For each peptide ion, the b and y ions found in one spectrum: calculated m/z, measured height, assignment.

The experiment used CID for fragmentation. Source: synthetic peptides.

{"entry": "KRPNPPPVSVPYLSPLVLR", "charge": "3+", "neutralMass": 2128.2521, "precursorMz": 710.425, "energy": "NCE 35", "x": [285.203,288.203,297.180,299.208,342.724,345.706,387.271,394.232,399.266,443.767,487.283,496.299,500.355,529.324,536.817,578.858,585.343,593.352,597.408,622.374,666.875,684.440,690.405,720.435,723.417,766.933,768.961,787.457,797.524,815.459,817.487,872.001,874.509,886.526,921.535,960.588,973.558,978.077,1001.086,1057.641,1072.626,1156.709,1169.679,1243.741,1332.742,1342.809,1439.862,1445.826,1536.915], "relInt": [0.010,0.015,0.003,0.005,0.004,0.014,0.009,0.012,0.003,0.057,0.103,0.026,0.011,1.000,0.640,0.064,0.071,0.026,0.204,0.010,0.141,0.306,0.031,0.003,0.157,0.189,0.028,0.016,0.270,0.011,0.058,0.011,0.007,0.054,0.033,0.107,0.014,0.027,0.020,0.871,0.491,0.008,0.001,0.020,0.001,0.002,0.004,0.001,0.001], "ion": ["b2","y2","b5++","y5++","y6++","b6++","y3","b7++","y7++","b8++","b9++","b4","y4","y9++","b10++","y10++","b11++","b5","y5","y11++","b12++","y6","b6","y13++","b13++","b14++","y14++","b7","y7","b15++","y15++","b16++","y16++","b8","b17++","y8","b9","b18++","y18++","y9","b10","y10","b11","y11","b12","y12","y13","b13","y14"]}

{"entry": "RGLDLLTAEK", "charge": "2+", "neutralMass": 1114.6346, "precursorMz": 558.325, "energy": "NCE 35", "x": [214.130,276.155,278.166,281.166,327.214,334.708,347.193,385.232,395.221,420.751,442.241,448.240,485.272,555.325,561.324,668.409,674.408,769.457,789.435,840.494,902.519,959.541,969.536], "relInt": [0.004,0.133,0.001,0.001,0.024,0.009,0.193,0.062,0.002,0.007,1.000,0.258,0.010,0.001,0.004,0.471,0.669,0.327,0.025,0.683,0.012,0.076,0.945], "ion": ["b2","y2","b5++","y5++","b3","b6++","y3","b7++","y7++","b8++","b4","y4","b9++","b5","y5","b6","y6","b7","y7","b8","y8","y9","b9"]}

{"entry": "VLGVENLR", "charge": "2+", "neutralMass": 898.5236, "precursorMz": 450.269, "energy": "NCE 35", "x": [175.119,213.160,266.148,270.181,288.203,344.193,369.250,400.735,402.246,498.292,531.289,612.335,630.357,687.378,725.419,800.462], "relInt": [0.012,0.265,0.001,0.048,0.011,0.010,0.092,0.095,0.034,0.020,0.233,0.003,0.042,1.000,0.005,0.027], "ion": ["y1","b2","y4++","b3","y2","y6++","b4","y7++","y3","b5","y4","b6","y5","y6","b7","y7"]}

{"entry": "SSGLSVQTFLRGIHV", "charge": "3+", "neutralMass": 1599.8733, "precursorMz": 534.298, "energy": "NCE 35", "x": [175.071,213.129,232.093,255.145,291.180,345.177,347.722,368.229,421.256,425.251,432.209,471.780,535.809,581.352,585.343,588.822,617.333,628.859,659.336,685.401,694.436,713.912,742.404,757.428,760.384,841.504,907.452,942.552,1020.536,1070.611,1169.679], "relInt": [0.031,0.003,0.029,0.012,0.007,0.063,0.008,0.004,0.021,0.009,0.025,0.043,0.003,0.003,0.188,0.005,0.002,0.649,0.004,0.145,0.005,1.000,0.020,0.071,0.001,0.005,0.001,0.001,0.001,0.001,0.001], "ion": ["b2","y4++","b3","y2","y5++","b4","y6++","y3","y7++","y4","b5","y8++","y9++","y5","y10++","b11++","b12++","y11++","b7","y12++","y6","y13++","b14++","y14++","b8","y7","b9","y8","b10","y9","y10"]}

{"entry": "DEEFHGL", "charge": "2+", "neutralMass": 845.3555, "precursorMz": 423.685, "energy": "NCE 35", "x": [132.102,189.123,237.129,245.077,301.650,326.182,329.627,358.138,366.172,374.119,473.251,521.188,602.293,658.247,715.268,731.336], "relInt": [0.008,0.018,0.001,0.523,0.003,0.092,0.011,0.017,0.025,0.142,0.368,0.025,1.000,0.022,0.019,0.004], "ion": ["y1","y2","y4++","b2","y5++","y3","b5++","b6++","y6++","b3","y4","b4","y5","b5","b6","y6"]}

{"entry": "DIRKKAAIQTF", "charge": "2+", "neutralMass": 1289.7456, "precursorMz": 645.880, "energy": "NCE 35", "x": [229.118,267.134,321.208,385.219,389.727,392.245,395.193,448.787,453.774,508.277,512.817,513.314,531.825,563.341,579.314,588.367,641.409,650.351,712.446,778.446,783.484,896.568,906.541,1024.626,1062.642,1125.674], "relInt": [0.003,0.022,0.001,0.026,0.008,0.005,0.027,0.028,0.010,0.014,0.329,0.329,0.046,0.244,0.085,1.000,0.005,0.001,0.033,0.027,0.051,0.150,0.020,0.034,0.003,0.001], "ion": ["b2","y2","b5++","b3","y7++","b7++","y3","b8++","y8++","y4","b9++","b4","y9++","b10++","y5","y10++","b5","y6","b6","y7","b7","b8","y8","b9","y9","b10"]}

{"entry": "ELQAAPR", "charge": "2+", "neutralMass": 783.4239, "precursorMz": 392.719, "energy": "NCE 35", "x": [175.119,207.627,243.134,272.172,328.198,343.209,371.193,414.246,442.230,513.267,542.305,610.320,655.389], "relInt": [0.014,0.001,0.045,1.000,0.006,0.503,0.057,0.511,0.023,0.024,0.149,0.002,0.001], "ion": ["y1","y4++","b2","y2","y6++","y3","b3","y4","b4","b5","y5","b6","y6"]}

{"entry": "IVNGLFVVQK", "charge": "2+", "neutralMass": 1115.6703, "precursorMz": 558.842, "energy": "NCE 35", "x": [213.160,275.171,310.692,327.203,367.234,374.240,384.224,395.745,452.766,473.308,497.308,502.300,620.377,644.377,733.461,743.445,790.482,842.513,904.525,970.572,1003.594], "relInt": [0.214,0.077,0.003,0.074,0.022,0.120,0.044,0.004,0.104,0.188,0.117,0.067,0.417,0.057,0.082,0.053,0.218,0.047,1.000,0.071,0.047], "ion": ["b2","y2","y5++","b3","y6++","y3","b4","y7++","y8++","y4","b5","y9++","y5","b6","y6","b7","y7","b8","y8","b9","y9"]}

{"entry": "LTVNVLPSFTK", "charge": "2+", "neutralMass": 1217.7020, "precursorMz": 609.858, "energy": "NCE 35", "x": [215.139,248.160,314.207,395.229,396.237,428.250,453.258,482.261,502.792,527.319,553.316,579.314,640.403,692.398,737.456,791.466,824.488,905.509,971.556,1004.578,1072.604,1105.625], "relInt": [0.052,0.018,0.008,0.016,0.031,0.061,0.008,0.097,0.225,0.283,0.027,0.834,0.166,1.000,0.009,0.195,0.004,0.416,0.022,0.288,0.015,0.018], "ion": ["b2","y2","b3","y3","y7++","b4","y8++","y4","y9++","b5","y10++","y5","b6","y6","b7","y7","b8","y8","b9","y9","b10","y10"]}